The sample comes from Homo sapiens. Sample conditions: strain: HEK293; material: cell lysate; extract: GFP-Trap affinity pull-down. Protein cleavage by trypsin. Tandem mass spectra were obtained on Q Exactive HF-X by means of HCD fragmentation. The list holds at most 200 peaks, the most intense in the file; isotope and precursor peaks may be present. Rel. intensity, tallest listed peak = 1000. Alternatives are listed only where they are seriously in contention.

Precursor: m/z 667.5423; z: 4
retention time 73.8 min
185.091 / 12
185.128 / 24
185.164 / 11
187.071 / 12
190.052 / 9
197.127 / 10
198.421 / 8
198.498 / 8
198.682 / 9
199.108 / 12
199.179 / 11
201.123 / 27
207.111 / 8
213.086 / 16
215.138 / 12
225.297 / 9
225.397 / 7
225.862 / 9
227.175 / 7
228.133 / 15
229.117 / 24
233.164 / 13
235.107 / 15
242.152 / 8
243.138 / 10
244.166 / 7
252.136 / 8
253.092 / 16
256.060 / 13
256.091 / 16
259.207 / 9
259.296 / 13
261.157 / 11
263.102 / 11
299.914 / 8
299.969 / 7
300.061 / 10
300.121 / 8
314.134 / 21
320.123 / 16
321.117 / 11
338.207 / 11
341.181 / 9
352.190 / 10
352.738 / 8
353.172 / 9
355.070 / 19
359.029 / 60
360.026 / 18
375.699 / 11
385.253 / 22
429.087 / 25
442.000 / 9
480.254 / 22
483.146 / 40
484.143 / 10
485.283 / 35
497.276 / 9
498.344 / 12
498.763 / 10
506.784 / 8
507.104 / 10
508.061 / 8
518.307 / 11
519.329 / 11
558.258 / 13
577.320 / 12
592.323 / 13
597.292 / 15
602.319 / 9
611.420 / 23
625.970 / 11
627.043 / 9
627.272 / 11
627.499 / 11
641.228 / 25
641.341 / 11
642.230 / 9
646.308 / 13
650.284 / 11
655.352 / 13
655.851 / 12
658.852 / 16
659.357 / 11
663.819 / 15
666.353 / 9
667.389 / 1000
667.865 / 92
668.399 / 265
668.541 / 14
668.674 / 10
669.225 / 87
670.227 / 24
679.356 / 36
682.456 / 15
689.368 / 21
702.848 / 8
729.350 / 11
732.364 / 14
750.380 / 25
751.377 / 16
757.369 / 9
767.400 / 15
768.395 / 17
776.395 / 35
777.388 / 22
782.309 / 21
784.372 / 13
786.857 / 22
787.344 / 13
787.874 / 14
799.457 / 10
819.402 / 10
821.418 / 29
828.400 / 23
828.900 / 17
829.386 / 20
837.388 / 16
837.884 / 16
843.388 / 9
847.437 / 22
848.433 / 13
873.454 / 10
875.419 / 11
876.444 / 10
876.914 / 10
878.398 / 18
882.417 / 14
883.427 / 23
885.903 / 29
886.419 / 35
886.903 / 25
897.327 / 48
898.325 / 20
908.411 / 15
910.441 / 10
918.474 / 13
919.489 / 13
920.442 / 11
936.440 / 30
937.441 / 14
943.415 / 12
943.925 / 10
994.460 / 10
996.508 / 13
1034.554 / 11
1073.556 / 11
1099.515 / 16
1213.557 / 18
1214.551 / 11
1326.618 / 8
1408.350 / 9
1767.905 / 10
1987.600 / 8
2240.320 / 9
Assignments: y5 = 592.323 | y6 = 679.356 | y7 = 750.380 | y7²⁺ = 375.699 | y8 = 821.418 | y9 = 936.440 | y10 = 1099.515 | y11 = 1213.557 | y12 = 1326.618 | y12²⁺ = 663.819 | y13²⁺ = 729.350 | y14²⁺ = 786.857 | y15²⁺ = 837.388 | y16²⁺ = 885.903 | y17²⁺ = 943.415 | b2 = 253.092 | b4 = 483.146 | b5 = 669.225 | b6 = 782.309 | b7 = 897.327 | y16-H2O²⁺ = 876.914 | a5 = 641.228 | int DPT = 314.134 | int PTDML = 558.258 | a5 13C = 642.230 | b5 13C = 670.227 | y7 13C = 751.377 | y15²⁺ 13C = 837.884 | b7 13C = 898.325 | y9 13C = 937.441 | y17²⁺ 13C = 943.925 | y11 13C = 1214.551
Likeliest peptide: HDDDWIDPTDMLNYDAASGTMRK (0.99)
Share of listed intensity explained: 19%
Bond coverage: 16 of 22
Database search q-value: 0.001
Specificity: one end was not made by the enzyme
Residues whose order the peaks leave open: H1-D2, G19-K23